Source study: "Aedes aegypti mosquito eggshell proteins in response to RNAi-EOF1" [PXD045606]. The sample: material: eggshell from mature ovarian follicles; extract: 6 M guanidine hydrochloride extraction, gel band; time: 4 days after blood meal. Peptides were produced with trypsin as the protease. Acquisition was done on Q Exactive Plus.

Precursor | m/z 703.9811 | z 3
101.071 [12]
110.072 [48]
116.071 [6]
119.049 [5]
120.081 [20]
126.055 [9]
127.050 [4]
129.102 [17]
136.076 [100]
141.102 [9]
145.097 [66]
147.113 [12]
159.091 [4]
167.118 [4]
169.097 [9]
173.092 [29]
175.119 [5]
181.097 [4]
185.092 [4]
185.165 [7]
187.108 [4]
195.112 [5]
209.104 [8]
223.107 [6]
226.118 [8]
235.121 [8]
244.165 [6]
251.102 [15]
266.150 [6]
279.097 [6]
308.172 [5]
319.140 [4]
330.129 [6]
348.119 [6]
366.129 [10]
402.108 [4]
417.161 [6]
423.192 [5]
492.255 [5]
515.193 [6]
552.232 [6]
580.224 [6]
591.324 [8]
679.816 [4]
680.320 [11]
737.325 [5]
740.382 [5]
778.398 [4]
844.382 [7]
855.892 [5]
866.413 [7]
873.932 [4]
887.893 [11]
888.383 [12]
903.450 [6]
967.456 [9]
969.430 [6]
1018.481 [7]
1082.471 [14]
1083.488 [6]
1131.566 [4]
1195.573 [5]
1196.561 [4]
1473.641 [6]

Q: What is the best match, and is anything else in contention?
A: TAYSDVDYLDTWKEM[+15.9949]EK
Match probability: 99%
Also possible: nothing close

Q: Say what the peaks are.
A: 136.08 [immonium Y] | 145.10 [a2] | 173.09 [b2] | 129.10 [y1-18] | 251.10 [internal YS] | 1082.47 [y8] | 147.11 [y1] | 680.32 [y5] | 887.89 [y14^2+] | 366.13 [internal YSD] | 967.46 [y7] | 1018.48 [y8-64] | 866.41 [y6] | 844.38 [b14^2+] | 223.11 [internal YS-28] | 969.43 [y15^2+] | 552.23 [y4] | 348.12 [internal YSD-18] | 330.13 [internal DVD] | 1473.64 [y11] | 417.16 [internal SDVD] | 279.10 [internal DY] | 903.45 [y7-64] | 423.19 [b4] | 1195.57 [y9] | 737.33 [y11^2+] | 855.89 [y14-64^2+] | 1131.57 [y9-64] | 679.82 [y10^2+] | 159.09 [immonium W]

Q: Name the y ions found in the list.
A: y1, y4, y5, y6, y7, y8, y9, y10, y11, y14 and y15.

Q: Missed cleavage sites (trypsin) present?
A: 1 found, after K13.

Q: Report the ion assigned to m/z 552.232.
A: m/z 552.232: y4, the last 4 residues (EMEK), charge 1+.